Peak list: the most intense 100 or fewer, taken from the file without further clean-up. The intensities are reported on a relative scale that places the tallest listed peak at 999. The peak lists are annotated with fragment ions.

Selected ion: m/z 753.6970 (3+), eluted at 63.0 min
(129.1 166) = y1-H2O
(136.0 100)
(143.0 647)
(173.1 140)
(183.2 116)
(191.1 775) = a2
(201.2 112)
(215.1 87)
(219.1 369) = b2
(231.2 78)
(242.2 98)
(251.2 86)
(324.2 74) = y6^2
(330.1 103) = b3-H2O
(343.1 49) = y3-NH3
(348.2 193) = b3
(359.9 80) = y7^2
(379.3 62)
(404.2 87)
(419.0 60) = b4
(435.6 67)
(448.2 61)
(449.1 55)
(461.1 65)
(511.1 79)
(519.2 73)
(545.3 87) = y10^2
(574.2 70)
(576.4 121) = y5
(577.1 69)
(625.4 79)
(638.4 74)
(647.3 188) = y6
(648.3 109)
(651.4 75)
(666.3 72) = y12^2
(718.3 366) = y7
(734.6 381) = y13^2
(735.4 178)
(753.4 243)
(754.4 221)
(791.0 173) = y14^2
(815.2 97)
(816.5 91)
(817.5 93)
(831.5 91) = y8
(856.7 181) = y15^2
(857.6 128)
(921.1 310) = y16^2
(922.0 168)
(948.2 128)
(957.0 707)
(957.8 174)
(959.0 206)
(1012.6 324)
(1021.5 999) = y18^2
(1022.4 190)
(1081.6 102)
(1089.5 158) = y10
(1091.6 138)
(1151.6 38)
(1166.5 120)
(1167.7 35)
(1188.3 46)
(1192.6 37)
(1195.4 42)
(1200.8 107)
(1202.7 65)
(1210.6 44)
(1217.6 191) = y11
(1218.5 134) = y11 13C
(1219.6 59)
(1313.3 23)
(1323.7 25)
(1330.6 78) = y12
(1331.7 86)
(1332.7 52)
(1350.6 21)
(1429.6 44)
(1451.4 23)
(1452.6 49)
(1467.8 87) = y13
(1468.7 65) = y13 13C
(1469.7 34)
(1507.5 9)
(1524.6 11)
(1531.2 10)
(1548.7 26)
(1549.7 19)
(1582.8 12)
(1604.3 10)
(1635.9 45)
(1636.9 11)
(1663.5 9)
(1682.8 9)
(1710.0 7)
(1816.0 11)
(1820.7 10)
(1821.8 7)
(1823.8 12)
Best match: SMEAEMIHLQEELAASERGK
Certainty: 0.99
Intensity explained: 45%
Backbone bonds with an ion: 13 of 19
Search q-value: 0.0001
Organism: Xenopus laevis
Stretches of unproven order: S1-M2, S16-K20

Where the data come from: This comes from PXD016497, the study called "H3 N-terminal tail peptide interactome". Species of origin: Xenopus laevis. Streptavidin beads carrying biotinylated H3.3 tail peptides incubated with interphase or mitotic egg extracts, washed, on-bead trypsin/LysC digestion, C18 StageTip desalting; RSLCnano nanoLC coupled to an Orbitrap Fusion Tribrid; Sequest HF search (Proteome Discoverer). The sample: material: egg extract; extract: biotinylated H3.3 N-terminal tail peptide pull-down, streptavidin beads. The protein sample was treated with trypsin for digestion. MS2 fragmentation method: HCD. Fragment masses are of low resolution, good to about 0.5 m/z.